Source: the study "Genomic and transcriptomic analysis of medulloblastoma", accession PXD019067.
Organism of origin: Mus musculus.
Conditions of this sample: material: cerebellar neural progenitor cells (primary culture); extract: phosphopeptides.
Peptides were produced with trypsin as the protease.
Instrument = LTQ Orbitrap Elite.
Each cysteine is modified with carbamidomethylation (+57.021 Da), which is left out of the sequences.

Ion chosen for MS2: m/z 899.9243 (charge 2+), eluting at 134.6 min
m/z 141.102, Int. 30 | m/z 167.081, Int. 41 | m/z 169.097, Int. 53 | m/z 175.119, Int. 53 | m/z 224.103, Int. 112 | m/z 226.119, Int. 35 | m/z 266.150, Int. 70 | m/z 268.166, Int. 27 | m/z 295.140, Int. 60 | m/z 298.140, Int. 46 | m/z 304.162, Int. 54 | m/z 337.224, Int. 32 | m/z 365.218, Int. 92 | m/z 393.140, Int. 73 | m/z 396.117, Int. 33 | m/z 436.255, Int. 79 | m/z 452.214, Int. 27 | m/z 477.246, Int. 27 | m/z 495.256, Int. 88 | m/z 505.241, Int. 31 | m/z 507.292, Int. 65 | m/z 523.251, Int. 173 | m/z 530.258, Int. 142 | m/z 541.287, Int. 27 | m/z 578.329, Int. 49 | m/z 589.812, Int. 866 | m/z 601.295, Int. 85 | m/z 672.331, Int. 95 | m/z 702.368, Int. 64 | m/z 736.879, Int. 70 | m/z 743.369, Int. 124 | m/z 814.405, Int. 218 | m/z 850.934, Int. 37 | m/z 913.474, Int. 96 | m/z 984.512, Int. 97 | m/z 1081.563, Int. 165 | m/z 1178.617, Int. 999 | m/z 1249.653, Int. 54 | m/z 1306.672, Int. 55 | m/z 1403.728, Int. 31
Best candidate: DLS[+79.9663]PGAPPAVAAAAPEER
Confidence in the match: 99%
Competing matches: none close
Elemental formula: C74H120N21O29P; Error: +2.3 ppm; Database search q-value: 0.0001; Taxon: Mus musculus; Measured neutral mass: 1797.834 Da; Order not fixed by the main ion series: D1-S3, P15-E16
Peak identities: 141.102 (int(AP-CO)), 169.097 (int(AP)), 175.119 (y1), 226.119 (int(PGA)), 266.150 (int(APP)), 268.166 (int(PAV)), 298.140 (b3-H3PO4), 304.162 (y2), 365.218 (int(PPAV)), 396.117 (b3), 436.255 (int(PPAVA)), 452.214 (b5-H3PO4), 507.292 (int(PPAVAA)), 523.251 (b6-H3PO4), 530.258 (y4), 541.287 (y11²⁺), 589.812 (y12²⁺), 601.295 (y5), 672.331 (y6), 702.368 (y15²⁺), 736.879 (y16-H3PO4²⁺), 743.369 (y7), 814.405 (y8), 850.934 (precursor-H3PO4²⁺), 913.474 (y9), 984.512 (y10), 1081.563 (y11), 1178.617 (y12), 1249.653 (y13), 1306.672 (y14), 1403.728 (y15)